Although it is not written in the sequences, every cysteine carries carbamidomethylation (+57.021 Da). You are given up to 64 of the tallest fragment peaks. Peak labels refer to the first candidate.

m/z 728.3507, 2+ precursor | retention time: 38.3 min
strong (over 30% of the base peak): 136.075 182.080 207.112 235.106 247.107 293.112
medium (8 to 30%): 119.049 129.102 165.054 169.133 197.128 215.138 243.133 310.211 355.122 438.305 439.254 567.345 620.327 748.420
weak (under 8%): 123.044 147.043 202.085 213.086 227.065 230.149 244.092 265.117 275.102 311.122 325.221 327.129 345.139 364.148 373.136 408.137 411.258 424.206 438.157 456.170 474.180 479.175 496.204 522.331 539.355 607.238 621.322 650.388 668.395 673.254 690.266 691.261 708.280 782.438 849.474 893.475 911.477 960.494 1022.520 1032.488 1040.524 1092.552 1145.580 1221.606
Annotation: [(182.080, "y1"), (311.122, "y2"), (424.206, "y3"), (620.327, "y5"), (748.420, "y6"), (849.474, "y7"), (1092.552, "y9"), (235.106, "b2"), (364.148, "b3"), (479.175, "b4"), (607.238, "b5"), (708.280, "b6"), (1032.488, "b9"), (1145.580, "b10"), (293.112, "y2-H2O"), (960.494, "y8-NH3"), (690.266, "b6-H2O"), (691.261, "b6-NH3"), (207.112, "a2"), (169.133, "int PV-CO"), (197.128, "int PV"), (215.138, "int LE-CO"), (230.149, "int TK"), (243.133, "int LE"), (244.092, "int DQ"), (310.211, "int PVL"), (325.221, "int KPV"), (327.129, "int DQT-H2O"), (345.139, "int DQT"), (355.122, "int EDQ-H2O"), (373.136, "int EDQ"), (408.137, "int YED"), (438.305, "int KPVL"), (439.254, "int PVLE"), (474.180, "int EDQT"), (136.075, "Y immonium")]
Candidate: AYEDQTKPVLEY (prob. 0.99)
Elemental formula: C66H98N14O23; Intensity explained: 77%; Backbone bonds with an ion: 9 of 11; Organism: Homo sapiens; Observed mass: 1454.687 Da; Order not shown by the fragments: A1-Y2, P8-V9

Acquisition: Organism(s): Homo sapiens. Fragment ions were generated by HCD.